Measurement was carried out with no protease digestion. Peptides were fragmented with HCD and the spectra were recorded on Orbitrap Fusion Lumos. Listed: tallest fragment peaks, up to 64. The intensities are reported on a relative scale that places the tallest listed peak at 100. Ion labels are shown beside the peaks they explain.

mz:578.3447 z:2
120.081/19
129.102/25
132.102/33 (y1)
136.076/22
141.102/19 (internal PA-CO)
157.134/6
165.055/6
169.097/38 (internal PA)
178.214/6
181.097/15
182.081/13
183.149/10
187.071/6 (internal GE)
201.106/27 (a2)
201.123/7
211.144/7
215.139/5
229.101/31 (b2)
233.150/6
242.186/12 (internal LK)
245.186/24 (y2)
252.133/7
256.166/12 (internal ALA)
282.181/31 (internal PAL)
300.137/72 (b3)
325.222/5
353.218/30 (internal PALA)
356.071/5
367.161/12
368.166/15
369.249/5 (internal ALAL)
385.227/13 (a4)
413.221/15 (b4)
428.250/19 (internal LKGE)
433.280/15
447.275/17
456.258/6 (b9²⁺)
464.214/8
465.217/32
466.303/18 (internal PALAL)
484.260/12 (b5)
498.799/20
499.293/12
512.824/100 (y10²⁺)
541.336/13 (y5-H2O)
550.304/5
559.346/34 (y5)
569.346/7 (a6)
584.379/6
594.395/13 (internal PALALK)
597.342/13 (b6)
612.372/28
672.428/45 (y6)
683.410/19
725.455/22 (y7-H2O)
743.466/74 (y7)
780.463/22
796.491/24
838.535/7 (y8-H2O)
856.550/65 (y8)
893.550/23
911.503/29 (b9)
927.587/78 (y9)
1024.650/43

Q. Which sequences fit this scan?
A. MPALALKGELL
Confidence in the match: almost certain
Other possibilities: none close

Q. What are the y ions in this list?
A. y1, y2, y5, y6, y7, y8, y9 and y10.

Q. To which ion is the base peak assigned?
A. Ion: y10²⁺. m/z: 512.824. Corresponds to the last 10 residues (PALALKGELL), charge 2+.